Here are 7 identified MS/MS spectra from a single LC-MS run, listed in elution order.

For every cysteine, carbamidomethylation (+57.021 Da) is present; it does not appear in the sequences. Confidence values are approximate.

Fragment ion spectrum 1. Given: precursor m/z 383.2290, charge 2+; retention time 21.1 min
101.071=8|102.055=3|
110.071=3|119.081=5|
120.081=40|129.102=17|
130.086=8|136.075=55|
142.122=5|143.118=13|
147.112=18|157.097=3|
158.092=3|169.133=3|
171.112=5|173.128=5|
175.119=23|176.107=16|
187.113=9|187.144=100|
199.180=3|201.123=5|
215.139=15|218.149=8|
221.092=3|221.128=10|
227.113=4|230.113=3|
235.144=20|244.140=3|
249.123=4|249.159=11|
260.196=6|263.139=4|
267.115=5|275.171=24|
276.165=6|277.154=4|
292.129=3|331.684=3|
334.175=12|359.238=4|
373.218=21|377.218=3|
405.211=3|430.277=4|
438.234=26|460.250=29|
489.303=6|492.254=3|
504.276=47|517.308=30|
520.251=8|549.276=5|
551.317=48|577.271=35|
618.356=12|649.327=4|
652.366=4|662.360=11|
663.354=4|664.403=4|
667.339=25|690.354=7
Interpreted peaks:
y1-H2O	129.10
y1-NH3	130.09
immonium Y	136.08
y1	147.11
a2	187.14
y2-NH3	201.12
b2	215.14
y2	218.15
y3	275.17
y5^2+	276.17
int. YGA	292.13
int. IYG	334.18
int. IYGA	405.21
y4	438.23
y5	551.32
y6	664.40
Peptide: TIIYGAK, 0.99
Looks chimeric with: SRFEGISPTR, charge 3, m/z 383.87; its peaks: y1 175.12, b2 244.14, y3 373.22, y4 460.25, b4 520.25, b5 577.27, b6 690.35

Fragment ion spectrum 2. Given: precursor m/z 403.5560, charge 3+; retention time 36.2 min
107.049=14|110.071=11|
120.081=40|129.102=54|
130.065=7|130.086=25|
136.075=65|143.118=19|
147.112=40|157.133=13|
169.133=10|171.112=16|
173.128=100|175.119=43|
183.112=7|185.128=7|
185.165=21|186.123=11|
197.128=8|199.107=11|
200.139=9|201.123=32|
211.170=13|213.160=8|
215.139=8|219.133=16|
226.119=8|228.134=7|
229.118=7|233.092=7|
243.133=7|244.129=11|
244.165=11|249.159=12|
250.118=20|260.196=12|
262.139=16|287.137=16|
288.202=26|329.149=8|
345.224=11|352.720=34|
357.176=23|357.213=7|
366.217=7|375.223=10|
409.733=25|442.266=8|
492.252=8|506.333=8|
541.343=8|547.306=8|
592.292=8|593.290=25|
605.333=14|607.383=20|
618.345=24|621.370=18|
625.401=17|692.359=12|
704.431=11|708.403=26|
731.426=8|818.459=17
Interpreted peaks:
y1-H2O	129.10
y1-NH3	130.09
immonium Y	136.08
y1	147.11
y2-H2O	244.13
a2	250.12
y2	262.14
y3-H2O	357.21
y6^2+	366.22
y3	375.22
y7^2+	409.73
y5	618.35
y6	731.43
y7	818.46
Peptide: NYLSIDKIDK, 0.98

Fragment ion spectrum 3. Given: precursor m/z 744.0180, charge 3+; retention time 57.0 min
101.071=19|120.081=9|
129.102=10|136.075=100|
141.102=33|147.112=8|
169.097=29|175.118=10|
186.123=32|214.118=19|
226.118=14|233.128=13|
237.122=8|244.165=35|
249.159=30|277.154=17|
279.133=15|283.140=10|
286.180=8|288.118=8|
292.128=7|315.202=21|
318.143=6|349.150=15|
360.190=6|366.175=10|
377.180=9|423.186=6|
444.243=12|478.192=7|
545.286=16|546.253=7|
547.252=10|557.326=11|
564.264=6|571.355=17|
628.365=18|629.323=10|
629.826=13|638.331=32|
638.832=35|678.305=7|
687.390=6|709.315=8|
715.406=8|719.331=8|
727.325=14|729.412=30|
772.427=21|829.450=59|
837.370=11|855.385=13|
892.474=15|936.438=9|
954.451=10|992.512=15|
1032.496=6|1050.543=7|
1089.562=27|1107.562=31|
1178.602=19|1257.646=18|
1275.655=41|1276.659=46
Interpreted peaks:
immonium Y	136.08
y1	175.12
a2	186.12
b2	214.12
y5^2+	286.18
int. PYG	318.14
b3	377.18
y11^2+	545.29
y5	571.36
y7	715.41
b6	719.33
y8	772.43
y9	829.45
y10	992.51
y11	1089.56
Peptide: NVYLDNYGSDPYGGGSPIVSR, 0.99
Looks chimeric with: LYTEGYQVPAGGTYTAIEAPK, charge 3, m/z 743.71; its peaks: y1 147.11, y2 244.17, b2 277.15, y3 315.20, y4 444.24, y5 557.33, b5 564.26, y6 628.37, b6 727.33, y7 729.41, b7 855.39, y8 892.47, b8 954.45, y10 1050.54, y11 1107.56, y12 1178.60, y13 1275.66

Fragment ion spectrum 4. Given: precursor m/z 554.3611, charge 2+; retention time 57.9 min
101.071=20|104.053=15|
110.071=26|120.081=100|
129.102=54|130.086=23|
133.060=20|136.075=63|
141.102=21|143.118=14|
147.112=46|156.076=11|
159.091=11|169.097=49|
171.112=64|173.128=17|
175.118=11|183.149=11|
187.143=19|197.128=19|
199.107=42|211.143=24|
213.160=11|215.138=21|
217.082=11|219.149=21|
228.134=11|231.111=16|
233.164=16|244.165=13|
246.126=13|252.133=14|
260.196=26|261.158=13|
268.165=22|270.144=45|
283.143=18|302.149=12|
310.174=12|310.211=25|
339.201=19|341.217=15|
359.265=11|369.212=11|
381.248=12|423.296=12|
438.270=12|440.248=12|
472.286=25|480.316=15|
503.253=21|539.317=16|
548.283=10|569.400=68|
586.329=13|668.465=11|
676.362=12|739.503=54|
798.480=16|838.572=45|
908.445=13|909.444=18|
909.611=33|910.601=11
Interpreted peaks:
y1-H2O	129.10
y1-NH3	130.09
y1	147.11
a2	171.11
b2	199.11
b3-H2O	252.13
y2	260.20
int. PAV	268.17
b3	270.14
int. VPL	310.21
int. PAVA	339.20
a4	341.22
y3	359.27
b4	369.21
int. AVPL	381.25
int. PLVL	423.30
int. PAVAV	438.27
b5	440.25
b6	539.32
y5	569.40
y6	668.47
y7	739.50
y8	838.57
y9	909.61
Peptide: TPAVAVPLVLK, 0.99

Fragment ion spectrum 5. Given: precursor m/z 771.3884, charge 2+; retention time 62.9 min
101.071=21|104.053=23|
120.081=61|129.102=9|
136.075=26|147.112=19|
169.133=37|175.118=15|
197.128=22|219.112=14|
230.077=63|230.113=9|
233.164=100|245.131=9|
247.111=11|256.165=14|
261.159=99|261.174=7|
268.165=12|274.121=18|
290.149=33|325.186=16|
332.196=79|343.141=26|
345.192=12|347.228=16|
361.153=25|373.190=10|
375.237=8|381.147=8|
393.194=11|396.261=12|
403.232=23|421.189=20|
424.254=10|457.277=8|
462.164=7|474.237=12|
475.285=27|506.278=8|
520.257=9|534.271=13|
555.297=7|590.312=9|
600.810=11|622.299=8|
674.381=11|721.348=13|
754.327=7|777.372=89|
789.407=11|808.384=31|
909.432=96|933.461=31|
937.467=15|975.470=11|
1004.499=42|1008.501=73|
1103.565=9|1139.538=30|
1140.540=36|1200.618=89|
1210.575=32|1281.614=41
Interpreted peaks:
immonium Q	101.07
immonium M	104.05
immonium F	120.08
y1-H2O	129.10
y1	147.11
int. FA	219.11
a2	233.16
b2	261.16
int. AAM	274.12
int. FAA	290.15
b3	332.20
y3	347.23
int. AAMV	373.19
a4	375.24
b4	403.23
int. FAAM	421.19
y4-H2O	457.28
int. SMDQ	462.16
y4	475.29
a5	506.28
b5	534.27
y5	590.31
y6	721.35
y7	808.38
y8	909.43
y9	1008.50
y10	1139.54
y10 13C	1140.54
y11	1210.58
y12	1281.61
Peptide: IFAAMVTSMDQSIK, 0.99

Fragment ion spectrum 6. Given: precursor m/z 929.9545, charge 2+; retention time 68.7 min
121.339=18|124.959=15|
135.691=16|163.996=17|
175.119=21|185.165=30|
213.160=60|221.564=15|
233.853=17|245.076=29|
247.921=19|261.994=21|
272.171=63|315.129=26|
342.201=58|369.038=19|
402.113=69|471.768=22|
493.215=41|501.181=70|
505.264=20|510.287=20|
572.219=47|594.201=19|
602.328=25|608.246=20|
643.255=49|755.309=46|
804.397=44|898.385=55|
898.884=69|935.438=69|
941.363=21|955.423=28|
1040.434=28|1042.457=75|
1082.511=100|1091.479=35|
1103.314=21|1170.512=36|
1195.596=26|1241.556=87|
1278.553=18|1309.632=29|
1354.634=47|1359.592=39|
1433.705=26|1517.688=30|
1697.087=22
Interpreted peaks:
y1	175.12
a2	185.17
b2	213.16
b3	342.20
y4	493.22
b4	505.26
y5	608.25
y6	755.31
y8	955.42
y9	1042.46
y10	1170.51
y11	1241.56
y12	1354.63
y13	1517.69
Peptide: VLEYLAQSSIFDACSR, 0.99

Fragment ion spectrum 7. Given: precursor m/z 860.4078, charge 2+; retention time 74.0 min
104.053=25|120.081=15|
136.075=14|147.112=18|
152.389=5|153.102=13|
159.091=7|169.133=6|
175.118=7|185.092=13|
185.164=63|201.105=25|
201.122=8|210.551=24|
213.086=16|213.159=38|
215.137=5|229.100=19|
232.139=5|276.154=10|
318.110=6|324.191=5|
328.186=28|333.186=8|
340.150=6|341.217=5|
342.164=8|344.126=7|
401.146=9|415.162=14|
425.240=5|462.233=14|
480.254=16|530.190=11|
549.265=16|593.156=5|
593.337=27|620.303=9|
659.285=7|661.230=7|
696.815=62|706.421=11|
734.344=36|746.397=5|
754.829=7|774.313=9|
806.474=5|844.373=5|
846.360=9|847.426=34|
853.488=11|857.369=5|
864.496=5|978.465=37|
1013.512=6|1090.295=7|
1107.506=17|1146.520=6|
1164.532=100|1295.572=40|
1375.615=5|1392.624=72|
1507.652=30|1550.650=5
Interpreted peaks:
immonium M	104.05
y1	147.11
immonium W	159.09
int. DP-CO	185.09
a2	185.16
int. PM-CO	201.11
int. DP	213.09
b2	213.16
int. PM	229.10
y2	276.15
int. MGE	318.11
b3	328.19
int. DPM	344.13
int. DPMG	401.15
int. PMGE	415.16
b4	425.24
y3	462.23
y4	549.27
y5	620.30
int. PMGEML	659.29
y12^2+	696.82
y6	734.34
y7	847.43
y8	978.47
y9	1107.51
y10-H2O	1146.52
y10	1164.53
y11	1295.57
y12	1392.62
y13	1507.65
Peptide: LVDPMGEMLNASWEK, 0.99

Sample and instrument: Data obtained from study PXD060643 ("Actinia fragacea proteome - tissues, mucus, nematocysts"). This one is from Actinia fragacea. Digestion of the proteins employed trypsin. The data come from Q Exactive HF.